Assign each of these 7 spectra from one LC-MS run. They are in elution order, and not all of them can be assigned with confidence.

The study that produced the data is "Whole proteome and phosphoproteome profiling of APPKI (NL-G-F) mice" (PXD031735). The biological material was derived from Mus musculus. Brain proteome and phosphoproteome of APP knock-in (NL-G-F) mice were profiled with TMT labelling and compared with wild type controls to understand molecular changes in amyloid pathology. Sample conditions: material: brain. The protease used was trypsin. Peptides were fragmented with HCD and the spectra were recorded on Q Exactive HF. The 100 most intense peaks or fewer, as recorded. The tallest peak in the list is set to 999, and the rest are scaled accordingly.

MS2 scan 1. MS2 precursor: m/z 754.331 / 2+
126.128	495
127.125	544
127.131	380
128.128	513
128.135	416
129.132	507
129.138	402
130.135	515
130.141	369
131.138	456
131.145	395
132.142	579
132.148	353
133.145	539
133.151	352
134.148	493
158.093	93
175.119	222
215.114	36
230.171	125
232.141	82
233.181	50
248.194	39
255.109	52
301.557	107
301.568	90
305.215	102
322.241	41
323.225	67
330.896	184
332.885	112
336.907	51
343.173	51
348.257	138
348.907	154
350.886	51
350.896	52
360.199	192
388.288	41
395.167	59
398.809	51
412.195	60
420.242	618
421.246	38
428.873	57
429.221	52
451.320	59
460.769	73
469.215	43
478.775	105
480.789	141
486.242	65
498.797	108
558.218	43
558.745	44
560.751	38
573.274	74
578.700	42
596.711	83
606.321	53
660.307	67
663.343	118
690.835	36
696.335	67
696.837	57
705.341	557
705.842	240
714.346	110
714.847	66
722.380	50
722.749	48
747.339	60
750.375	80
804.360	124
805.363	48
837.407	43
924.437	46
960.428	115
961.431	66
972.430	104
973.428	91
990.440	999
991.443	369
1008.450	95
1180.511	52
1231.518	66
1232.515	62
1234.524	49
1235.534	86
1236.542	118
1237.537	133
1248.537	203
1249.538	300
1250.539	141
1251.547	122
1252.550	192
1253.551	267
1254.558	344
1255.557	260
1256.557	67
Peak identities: y1 at 175.12, y2 at 232.14, y3 at 360.20, b1 at 420.24, b2 at 606.32, b3 at 663.34, b4 at 750.38, b5 at 837.41, b6 at 924.44, y1-17 at 158.09, y2-17 at 215.11, y3-17 at 343.17, y4-98 at 429.22, y5-98 at 486.24, y6-98 at 573.27, y7-98 at 660.31, y8-98 at 747.34, y9-98 at 804.36, y10-98 at 990.44, a4 at 722.38, precursor-98(2+) at 705.34, cleaved tag at 305.22, tag reporter at 126.13, tag reporter at 127.13, tag reporter at 127.13, tag reporter at 128.13, tag reporter at 128.14, tag reporter at 129.13, tag reporter at 129.14, tag reporter at 130.14, tag reporter at 130.14, tag reporter at 131.14, tag reporter at 131.15, tag reporter at 132.14, tag reporter at 132.15, tag reporter at 133.15, tag reporter at 133.15, tag reporter at 134.15, b1 13C at 421.25, precursor-98(2+) 13C at 705.84, y9-98 13C at 805.36, y10-98 13C at 991.44
Possible identities:
1. [TMTpro]-DWGSSSGS[Phospho]QGR, probability 0.90
2. [TMTpro]-DWGSSS[Phospho]GSQGR, probability 0.10
The doubt is over which residue is modified.
Intensity explained: 67%
Bond coverage: 9 of 10
From protein: Disks large homolog 4 (Dlg4, Q62108)
Location: 506-516

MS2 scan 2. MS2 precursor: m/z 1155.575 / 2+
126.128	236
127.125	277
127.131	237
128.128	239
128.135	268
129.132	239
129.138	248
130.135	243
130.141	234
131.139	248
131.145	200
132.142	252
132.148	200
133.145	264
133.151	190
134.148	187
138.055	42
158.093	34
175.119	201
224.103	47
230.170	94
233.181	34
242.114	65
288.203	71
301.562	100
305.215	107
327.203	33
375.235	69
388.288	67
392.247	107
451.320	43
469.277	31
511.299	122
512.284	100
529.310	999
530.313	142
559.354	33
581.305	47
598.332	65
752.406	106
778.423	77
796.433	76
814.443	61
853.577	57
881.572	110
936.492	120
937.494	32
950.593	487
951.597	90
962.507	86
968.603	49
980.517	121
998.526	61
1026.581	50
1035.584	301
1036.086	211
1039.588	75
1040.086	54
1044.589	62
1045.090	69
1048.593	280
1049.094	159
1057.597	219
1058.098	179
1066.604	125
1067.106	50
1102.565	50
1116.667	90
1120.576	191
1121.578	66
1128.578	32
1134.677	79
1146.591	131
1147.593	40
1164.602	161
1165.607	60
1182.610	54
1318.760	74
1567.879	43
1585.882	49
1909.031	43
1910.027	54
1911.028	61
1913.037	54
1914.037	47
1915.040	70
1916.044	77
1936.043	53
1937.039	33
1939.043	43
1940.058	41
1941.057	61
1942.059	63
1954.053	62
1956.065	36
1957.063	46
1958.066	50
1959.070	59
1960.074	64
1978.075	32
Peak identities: y1 at 175.12, y2 at 288.20, y3 at 375.24, y5 at 529.31, b1 at 392.25, b3 at 881.57, y1-17 at 158.09, y5-18 at 511.30, y5-17 at 512.28, y6-98 at 598.33, y8-98 at 796.43, y10-98 at 980.52, y12-98 at 1164.60, b4-98 at 950.59, b6-98 at 1134.68, b8-98 at 1318.76, a3 at 853.58, internal PGS-18 at 224.10, internal PGS at 242.11, cleaved tag at 305.22, tag reporter at 126.13, tag reporter at 127.13, tag reporter at 127.13, tag reporter at 128.13, tag reporter at 128.14, tag reporter at 129.13, tag reporter at 129.14, tag reporter at 130.14, tag reporter at 130.14, tag reporter at 131.14, tag reporter at 131.15, tag reporter at 132.14, tag reporter at 132.15, tag reporter at 133.15, tag reporter at 133.15, tag reporter at 134.15, y5 13C at 530.31, b4-98 13C at 951.60, y12-98 13C at 1165.61
Possible identities:
1. [TMTpro]-SGK[TMTpro]S[Phospho]PSPSPTS[Phospho]PGSLR, probability 0.50
2. [TMTpro]-SGK[TMTpro]SPS[Phospho]PSPTS[Phospho]PGSLR, probability 0.40
The doubt is over which residue is modified.
From protein: Serine/threonine-protein kinase DCLK1 (Dclk1, Q9JLM8)
Location: 327-342

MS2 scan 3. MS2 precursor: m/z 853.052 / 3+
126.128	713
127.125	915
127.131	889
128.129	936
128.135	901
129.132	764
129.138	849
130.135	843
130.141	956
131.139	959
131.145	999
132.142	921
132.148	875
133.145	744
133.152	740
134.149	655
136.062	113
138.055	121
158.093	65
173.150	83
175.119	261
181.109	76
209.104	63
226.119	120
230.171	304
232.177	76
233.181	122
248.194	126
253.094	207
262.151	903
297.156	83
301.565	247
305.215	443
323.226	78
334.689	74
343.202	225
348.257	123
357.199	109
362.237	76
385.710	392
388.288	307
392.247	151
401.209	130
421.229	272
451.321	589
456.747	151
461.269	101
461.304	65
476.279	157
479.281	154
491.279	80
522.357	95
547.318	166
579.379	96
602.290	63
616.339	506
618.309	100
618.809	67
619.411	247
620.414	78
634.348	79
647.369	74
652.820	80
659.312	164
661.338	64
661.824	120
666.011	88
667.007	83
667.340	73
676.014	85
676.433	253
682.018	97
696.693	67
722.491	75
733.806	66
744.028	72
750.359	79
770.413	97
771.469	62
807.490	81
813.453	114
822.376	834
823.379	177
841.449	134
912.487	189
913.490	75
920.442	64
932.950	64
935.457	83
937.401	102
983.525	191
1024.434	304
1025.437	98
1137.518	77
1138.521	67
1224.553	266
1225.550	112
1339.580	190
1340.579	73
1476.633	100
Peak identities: y1 at 175.12, y2 at 262.15, y5 at 602.29, y6 at 659.31, y7 at 822.38, y8 at 937.40, y9 at 1024.43, y10 at 1137.52, y11 at 1224.55, y12 at 1339.58, y13 at 1476.63, b1 at 362.24, b2 at 476.28, b3 at 547.32, y1-17 at 158.09, b4-98 at 616.34, b6-98 at 770.41, b7-98 at 841.45, b8-98 at 912.49, b9-98 at 983.53, b11-98(2+) at 618.31, b12-98(2+) at 661.82, internal PGA at 226.12, internal PGAA at 297.16, cleaved tag at 305.22, tag reporter at 126.13, tag reporter at 127.13, tag reporter at 127.13, tag reporter at 128.13, tag reporter at 128.14, tag reporter at 129.13, tag reporter at 129.14, tag reporter at 130.14, tag reporter at 130.14, tag reporter at 131.14, tag reporter at 131.15, tag reporter at 132.14, tag reporter at 132.15, tag reporter at 133.15, tag reporter at 133.15, tag reporter at 134.15, b11-98(2+) 13C at 618.81, y7 13C at 823.38, b8-98 13C at 913.49, y9 13C at 1025.44, y10 13C at 1138.52, y11 13C at 1225.55, y12 13C at 1340.58
Possible identities:
1. [TMTpro]-GNAS[Phospho]PGAAAHDSISDYGPQDSR, probability 0.99
Intensity explained: 75%
Bond coverage: 14 of 21
From protein: Transcription factor 20 (Tcf20, Q9EPQ8)
Location: 991-1012

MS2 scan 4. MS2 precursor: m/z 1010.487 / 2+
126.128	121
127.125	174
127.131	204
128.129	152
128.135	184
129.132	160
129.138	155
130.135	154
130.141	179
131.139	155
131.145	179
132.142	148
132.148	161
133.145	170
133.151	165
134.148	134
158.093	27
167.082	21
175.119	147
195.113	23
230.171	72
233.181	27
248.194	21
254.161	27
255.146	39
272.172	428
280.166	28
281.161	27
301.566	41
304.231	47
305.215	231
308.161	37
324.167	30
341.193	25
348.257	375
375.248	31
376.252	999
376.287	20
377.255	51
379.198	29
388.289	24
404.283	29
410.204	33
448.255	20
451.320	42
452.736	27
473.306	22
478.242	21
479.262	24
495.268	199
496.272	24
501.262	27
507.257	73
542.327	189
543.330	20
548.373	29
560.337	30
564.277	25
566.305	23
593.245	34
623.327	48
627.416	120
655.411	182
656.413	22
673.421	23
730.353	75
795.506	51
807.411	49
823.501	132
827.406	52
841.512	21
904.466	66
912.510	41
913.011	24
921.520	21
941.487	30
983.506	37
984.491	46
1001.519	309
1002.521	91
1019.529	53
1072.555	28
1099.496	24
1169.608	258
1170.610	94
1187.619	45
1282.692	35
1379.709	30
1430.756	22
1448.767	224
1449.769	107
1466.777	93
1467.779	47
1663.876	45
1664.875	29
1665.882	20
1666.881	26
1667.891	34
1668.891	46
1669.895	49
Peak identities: y1 at 175.12, y2 at 272.17, y5 at 593.25, y11 at 1099.50, b1 at 376.25, b2 at 473.31, y1-17 at 158.09, y2-18 at 254.16, y2-17 at 255.15, y3-98 at 341.19, y5-98 at 495.27, y6-98 at 566.31, y7-98 at 623.33, y9-98 at 807.41, y10-98 at 904.47, y10-98(2+) at 452.74, y11-98 at 1001.52, y11-98(2+) at 501.26, y12-98 at 1072.56, y13-98 at 1169.61, y14-98 at 1282.69, b3-98 at 542.33, b4-98 at 655.41, b6-98 at 823.50, a1 at 348.26, internal PP at 195.11, internal PPPS at 379.20, internal PPSGA at 410.20, internal PPPSGA at 507.26, cleaved tag at 305.22, tag reporter at 126.13, tag reporter at 127.13, tag reporter at 127.13, tag reporter at 128.13, tag reporter at 128.14, tag reporter at 129.13, tag reporter at 129.14, tag reporter at 130.14, tag reporter at 130.14, tag reporter at 131.14, tag reporter at 131.15, tag reporter at 132.14, tag reporter at 132.15, tag reporter at 133.15, tag reporter at 133.15, tag reporter at 134.15, b1 13C at 377.26, y5-98 13C at 496.27, b3-98 13C at 543.33, b4-98 13C at 656.41, y11-98 13C at 1002.52, y13-98 13C at 1170.61
Possible identities:
1. [TMTpro]-APS[Phospho]LPAPPPSGAPGS[Phospho]PR, probability 0.99
Intensity explained: 77%
Bond coverage: 6 of 16
From protein: Ankyrin repeat domain 34A (Ankrd34a, B2RW11)
Location: 446-462

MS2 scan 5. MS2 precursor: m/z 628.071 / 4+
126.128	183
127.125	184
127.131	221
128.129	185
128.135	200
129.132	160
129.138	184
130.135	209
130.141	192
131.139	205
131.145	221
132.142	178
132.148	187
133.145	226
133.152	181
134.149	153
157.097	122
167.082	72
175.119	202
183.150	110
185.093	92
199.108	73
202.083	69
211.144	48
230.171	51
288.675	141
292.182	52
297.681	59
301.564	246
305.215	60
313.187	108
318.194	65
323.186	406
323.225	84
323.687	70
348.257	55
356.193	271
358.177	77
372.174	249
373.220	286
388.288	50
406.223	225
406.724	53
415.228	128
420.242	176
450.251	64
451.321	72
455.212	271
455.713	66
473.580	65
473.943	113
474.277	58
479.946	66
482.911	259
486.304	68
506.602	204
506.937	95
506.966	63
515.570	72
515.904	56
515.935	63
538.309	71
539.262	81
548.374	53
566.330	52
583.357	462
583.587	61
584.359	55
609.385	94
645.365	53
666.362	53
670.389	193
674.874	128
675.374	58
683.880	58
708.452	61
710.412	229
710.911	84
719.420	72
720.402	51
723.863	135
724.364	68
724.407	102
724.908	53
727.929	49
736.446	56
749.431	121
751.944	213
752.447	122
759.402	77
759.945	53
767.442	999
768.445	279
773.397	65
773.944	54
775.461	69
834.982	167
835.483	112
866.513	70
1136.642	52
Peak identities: y1 at 175.12, y3 at 373.22, y4 at 486.30, y5 at 583.36, y5(2+) at 292.18, y6 at 670.39, y7 at 767.44, y8 at 866.51, y11 at 1136.64, y14(2+) at 751.94, b1 at 420.24, b2(2+) at 288.68, b3(2+) at 372.17, b10(3+) at 515.57, y3-17 at 356.19, y5-17 at 566.33, y7-18 at 749.43, y16-98(2+) at 834.98, b3-98 at 645.37, b3-98(2+) at 323.19, b5-98(2+) at 455.21, b10-98(2+) at 723.86, b11-98(2+) at 773.40, internal PS-28 at 157.10, internal PS-18 at 167.08, internal PL-28 at 183.15, internal PS at 185.09, internal PT at 199.11, internal PL at 211.14, internal NVV at 313.19, internal PLRGN at 538.31, cleaved tag at 305.22, tag reporter at 126.13, tag reporter at 127.13, tag reporter at 127.13, tag reporter at 128.13, tag reporter at 128.14, tag reporter at 129.13, tag reporter at 129.14, tag reporter at 130.14, tag reporter at 130.14, tag reporter at 131.14, tag reporter at 131.15, tag reporter at 132.14, tag reporter at 132.15, tag reporter at 133.15, tag reporter at 133.15, tag reporter at 134.15, b3-98(2+) 13C at 323.69, b5-98(2+) 13C at 455.71, b10(3+) 13C at 515.90, y5 13C at 584.36, b10-98(2+) 13C at 724.36, y14(2+) 13C at 752.45, y7 13C at 768.45, y16-98(2+) 13C at 835.48
Possible identities:
1. [TMTpro]-DRS[Phospho]PS[Phospho]PLRGNVVPSPLPTR, probability 0.99
Intensity explained: 71%
Bond coverage: 13 of 18
From protein: Calcium-regulated heat stable protein 1 (Carhsp1, Q9CR86)
Location: 29-47

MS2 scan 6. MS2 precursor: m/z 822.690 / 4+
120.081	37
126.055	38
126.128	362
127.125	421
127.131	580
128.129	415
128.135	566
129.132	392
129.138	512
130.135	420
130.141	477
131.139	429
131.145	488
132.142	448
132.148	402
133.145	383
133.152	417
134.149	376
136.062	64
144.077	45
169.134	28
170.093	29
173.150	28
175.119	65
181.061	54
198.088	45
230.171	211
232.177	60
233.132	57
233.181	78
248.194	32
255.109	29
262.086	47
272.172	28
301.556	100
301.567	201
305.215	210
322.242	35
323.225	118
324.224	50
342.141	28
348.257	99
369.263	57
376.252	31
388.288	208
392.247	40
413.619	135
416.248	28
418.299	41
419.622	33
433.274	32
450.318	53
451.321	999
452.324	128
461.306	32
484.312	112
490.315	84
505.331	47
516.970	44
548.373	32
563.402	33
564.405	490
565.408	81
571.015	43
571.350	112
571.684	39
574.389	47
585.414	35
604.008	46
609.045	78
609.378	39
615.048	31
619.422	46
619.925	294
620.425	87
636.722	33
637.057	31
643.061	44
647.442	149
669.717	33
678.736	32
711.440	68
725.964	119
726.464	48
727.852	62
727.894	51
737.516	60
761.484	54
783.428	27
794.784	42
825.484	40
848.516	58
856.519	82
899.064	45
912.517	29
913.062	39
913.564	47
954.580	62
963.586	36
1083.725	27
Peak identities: y1 at 451.32, y2 at 564.41, y3 at 711.44, y4 at 825.48, y5 at 912.52, b1 at 737.52, b1(2+) at 369.26, b2(2+) at 585.41, b5(3+) at 516.97, b7(3+) at 604.01, y3-64 at 647.44, y4-64 at 761.48, y5-64 at 848.52, b3-98(2+) at 619.93, b5-98(2+) at 725.96, b7-98(2+) at 856.52, b8-98(2+) at 913.06, b9-98(2+) at 963.59, immonium F at 120.08, cleaved tag at 305.22, tag reporter at 126.13, tag reporter at 127.13, tag reporter at 127.13, tag reporter at 128.13, tag reporter at 128.14, tag reporter at 129.13, tag reporter at 129.14, tag reporter at 130.14, tag reporter at 130.14, tag reporter at 131.14, tag reporter at 131.15, tag reporter at 132.14, tag reporter at 132.15, tag reporter at 133.15, tag reporter at 133.15, tag reporter at 134.15, y1 13C at 452.32, y2 13C at 565.41, b3-98(2+) 13C at 620.43, b5-98(2+) 13C at 726.46, b8-98(2+) 13C at 913.56
Possible identities:
1. [TMTpro]-K[TMTpro]K[TMTpro]S[Phospho]PDFNLTGS[Phospho]QSNM[Oxidation]LK[TMTpro], probability 0.75
2. [TMTpro]-K[TMTpro]K[TMTpro]S[Phospho]PDFNLT[Phospho]GSQSNM[Oxidation]LK[TMTpro], probability 0.15
3. [TMTpro]-K[TMTpro]K[TMTpro]S[Phospho]PDFNLTGSQS[Phospho]NM[Oxidation]LK[TMTpro], probability 0.05
The doubt is over which residue is modified.
From protein: Glutamate receptor ionotropic, NMDA 2A (Grin2a, P35436)
Location: 880-896

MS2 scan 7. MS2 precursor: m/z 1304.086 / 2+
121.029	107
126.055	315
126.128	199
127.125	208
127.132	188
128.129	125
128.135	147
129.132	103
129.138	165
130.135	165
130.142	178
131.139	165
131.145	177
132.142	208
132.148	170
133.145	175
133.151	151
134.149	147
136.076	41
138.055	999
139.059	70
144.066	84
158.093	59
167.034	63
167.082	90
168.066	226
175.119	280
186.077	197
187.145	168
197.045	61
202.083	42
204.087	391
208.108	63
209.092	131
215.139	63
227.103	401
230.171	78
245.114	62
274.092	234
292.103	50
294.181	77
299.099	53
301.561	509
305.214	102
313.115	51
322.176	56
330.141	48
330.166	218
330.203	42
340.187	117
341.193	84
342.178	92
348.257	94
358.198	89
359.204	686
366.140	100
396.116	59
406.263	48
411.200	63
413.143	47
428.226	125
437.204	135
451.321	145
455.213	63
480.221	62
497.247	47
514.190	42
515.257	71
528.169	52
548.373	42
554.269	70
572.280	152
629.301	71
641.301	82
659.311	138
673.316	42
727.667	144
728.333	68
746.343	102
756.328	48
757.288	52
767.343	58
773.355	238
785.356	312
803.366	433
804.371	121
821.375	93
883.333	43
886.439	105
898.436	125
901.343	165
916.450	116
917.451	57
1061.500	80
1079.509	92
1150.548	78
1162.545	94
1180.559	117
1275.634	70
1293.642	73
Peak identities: y1 at 175.12, y3 at 359.20, y7 at 757.29, y9 at 901.34, b1 at 144.07, b2 at 245.11, b3 at 358.20, y1-17 at 158.09, y3-18 at 341.19, y3-17 at 342.18, y4-98 at 428.23, y5-98 at 515.26, y6-98 at 572.28, y7-98 at 659.31, y8-98 at 746.34, y9-98 at 803.37, y9-18 at 883.33, y10-98 at 916.45, y11-98 at 1079.51, y12-98 at 1180.56, y13-98 at 1293.64, b2-18 at 227.10, b3-18 at 340.19, b4-18 at 455.21, a3 at 330.20, internal NNT at 330.14, internal TLD at 330.17, immonium Y at 136.08, tag reporter at 126.13, tag reporter at 127.13, tag reporter at 127.13, tag reporter at 128.13, tag reporter at 128.14, tag reporter at 129.13, tag reporter at 129.14, tag reporter at 130.14, tag reporter at 130.14, tag reporter at 131.14, tag reporter at 131.15, tag reporter at 132.14, tag reporter at 132.15, tag reporter at 133.15, tag reporter at 133.15, tag reporter at 134.15, y9-98 13C at 804.37, y10-98 13C at 917.45
Possible identities:
1. [Acetyl]-TTLDSNNNTGGVITYIGSSGSS[Phospho]PSR, probability 0.98
Intensity explained: 50%
Bond coverage: 7 of 24
From protein: Nuclear receptor subfamily 1 group D member 1 (Nr1d1, Q3UV55)
Location: 2-26